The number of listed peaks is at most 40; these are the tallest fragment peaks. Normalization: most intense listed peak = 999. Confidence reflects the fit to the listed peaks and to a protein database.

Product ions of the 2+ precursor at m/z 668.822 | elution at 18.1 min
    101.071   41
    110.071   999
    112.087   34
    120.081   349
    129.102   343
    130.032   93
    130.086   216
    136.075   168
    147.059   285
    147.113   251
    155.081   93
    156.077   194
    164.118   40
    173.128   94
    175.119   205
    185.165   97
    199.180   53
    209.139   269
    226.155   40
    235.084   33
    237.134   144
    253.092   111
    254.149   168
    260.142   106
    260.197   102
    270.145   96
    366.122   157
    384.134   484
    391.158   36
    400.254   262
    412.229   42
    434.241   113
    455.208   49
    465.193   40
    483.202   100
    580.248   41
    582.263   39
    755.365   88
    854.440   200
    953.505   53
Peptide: MDHVVSSFC(+71.04)IK
Confidence: probable
Intensity explained: 65%
Backbone bonds with an ion: 6 of 10
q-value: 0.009
Protein: NACHT, LRR and PYD domains-containing protein 3 (Nlrp3, Q8R4B8)
Residues: 659-669
Precursor neutral mass: 1335.629 Da
Residues the ladder does not order: M1-H3, S6-F8
Peak identities: immonium H (110.07); immonium F (120.08); y1-H2O (129.10); y1-NH3 (130.09); y1 (147.11); int. HV-CO (209.14); int. HV (237.13); int. DH (253.09); y2 (260.20); b3-H2O (366.12); b3 (384.13); y3 (434.24); a4 (455.21); b4-H2O (465.19); b4 (483.20); b5 (582.26); y6 (755.37); y7 (854.44); y8 (953.51)

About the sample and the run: Species: Mus musculus. The protein sample was treated with trypsin for digestion. The instrument was Q Exactive HF, and the fragmentation method was HCD.